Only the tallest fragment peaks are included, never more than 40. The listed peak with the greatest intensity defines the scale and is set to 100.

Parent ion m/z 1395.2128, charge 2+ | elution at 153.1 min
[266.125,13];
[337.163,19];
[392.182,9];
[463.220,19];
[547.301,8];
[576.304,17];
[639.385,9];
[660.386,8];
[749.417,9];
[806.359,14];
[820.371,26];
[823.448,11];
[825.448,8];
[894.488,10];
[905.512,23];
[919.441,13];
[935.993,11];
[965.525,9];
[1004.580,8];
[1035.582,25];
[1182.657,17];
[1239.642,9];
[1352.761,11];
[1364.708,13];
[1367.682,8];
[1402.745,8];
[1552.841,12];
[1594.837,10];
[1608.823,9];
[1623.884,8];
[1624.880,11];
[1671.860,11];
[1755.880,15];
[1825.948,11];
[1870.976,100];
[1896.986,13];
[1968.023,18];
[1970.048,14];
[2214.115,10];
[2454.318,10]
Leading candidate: YVEAIEDVPSGNIC[+125.0477]GLVGVDQFLVK 0.90
Modifications: N-ethylmaleimide on C14
Chemical formula: C126H197N29O40S
Explained intensity: 46%
Protein match: Eukaryotic translation elongation factor 2 (eEF2, P13060)
Residues: 443-467
Organism: Drosophila melanogaster
Observed mass: 2788.411 Da
Order not fixed by the main ion series: Y1-E3, E6-D7, P9-I13, C14-L16, G18-V19, D20-K25
Annotation:
m/z 749.417: y6
m/z 905.512: y8
m/z 1004.580: y9
m/z 1402.745: y12
m/z 1870.976: y17
m/z 935.993: y17 2+
m/z 1970.048: y18
m/z 2214.115: y20
m/z 392.182: b3
m/z 463.220: b4
m/z 576.304: b5
m/z 820.371: b7
m/z 919.441: b8

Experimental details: The sample was sourced from Drosophila melanogaster. Enzyme used for proteolysis: trypsin. The instrument in this experiment was Q Exactive Plus; ions were fragmented by HCD.